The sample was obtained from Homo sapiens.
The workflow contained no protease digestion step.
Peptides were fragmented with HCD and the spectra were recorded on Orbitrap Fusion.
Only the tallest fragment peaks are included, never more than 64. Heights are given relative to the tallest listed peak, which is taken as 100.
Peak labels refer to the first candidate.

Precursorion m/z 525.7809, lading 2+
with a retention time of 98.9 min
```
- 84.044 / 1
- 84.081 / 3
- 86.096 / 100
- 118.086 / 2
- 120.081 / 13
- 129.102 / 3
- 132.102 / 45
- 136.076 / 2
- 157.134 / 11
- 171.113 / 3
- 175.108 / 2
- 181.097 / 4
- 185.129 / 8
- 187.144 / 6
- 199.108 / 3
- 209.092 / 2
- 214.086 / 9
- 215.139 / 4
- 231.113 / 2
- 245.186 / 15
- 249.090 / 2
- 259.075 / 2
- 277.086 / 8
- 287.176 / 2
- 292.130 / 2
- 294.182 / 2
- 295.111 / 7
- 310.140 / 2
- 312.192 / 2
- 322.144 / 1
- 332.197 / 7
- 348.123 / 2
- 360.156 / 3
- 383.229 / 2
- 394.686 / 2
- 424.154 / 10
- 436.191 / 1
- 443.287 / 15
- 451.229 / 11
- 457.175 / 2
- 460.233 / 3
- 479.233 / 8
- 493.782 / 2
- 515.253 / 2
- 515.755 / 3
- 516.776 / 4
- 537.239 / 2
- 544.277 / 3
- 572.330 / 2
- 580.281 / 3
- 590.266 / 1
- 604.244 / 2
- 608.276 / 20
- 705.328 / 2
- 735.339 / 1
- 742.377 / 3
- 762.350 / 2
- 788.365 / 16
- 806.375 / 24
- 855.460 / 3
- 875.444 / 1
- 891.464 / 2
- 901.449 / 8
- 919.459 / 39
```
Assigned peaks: 84.044 (imm E-H2O); 86.096 (imm L/I); 120.081 (imm F); 132.102 (y1); 157.134 (a2); 171.113 (int(PT-CO)); 181.097 (int(PT-H2O)); 185.129 (b2); 187.144 (int(TL-CO)); 199.108 (int(PT)); 215.139 (int(TL)); 245.186 (y2); 249.090 (int(M(ox)E-CO)); 259.075 (int(M(ox)E-H2O)); 277.086 (int(M(ox)E)); 294.182 (int(PTL-H2O)); 295.111 (int(FM(ox))); 312.192 (int(PTL)); 332.197 (b3); 424.154 (int(FM(ox)E)); 443.287 (y4); 479.233 (b4); 493.782 (precursor-CH4SO^2); 516.776 (precursor-H2O^2); 537.239 (int(LFM(ox)E)); 544.277 (b5-CH4SO); 572.330 (y5); 580.281 (a5); 590.266 (b5-H2O); 608.276 (b5); 705.328 (b6); 742.377 (b7-CH4SO); 788.365 (b7-H2O); 806.375 (b7); 855.460 (b8-CH4SO); 891.464 (a8); 901.449 (b8-H2O); 919.459 (b8)
Candidate: ALFM(ox)EPTLL
Estimated confidence: 0.99
PTMs: oxidation on M4; Precursor mass error: +0.5 ppm; Backbone bonds with an ion: 7 of 8; From protein: ATP-binding cassette sub-family F member 1 (ABCF1, Q8NE71); Protein positions: 465-473; Measured neutral mass: 1049.547 Da; Order not fixed by the main ion series: A1-L2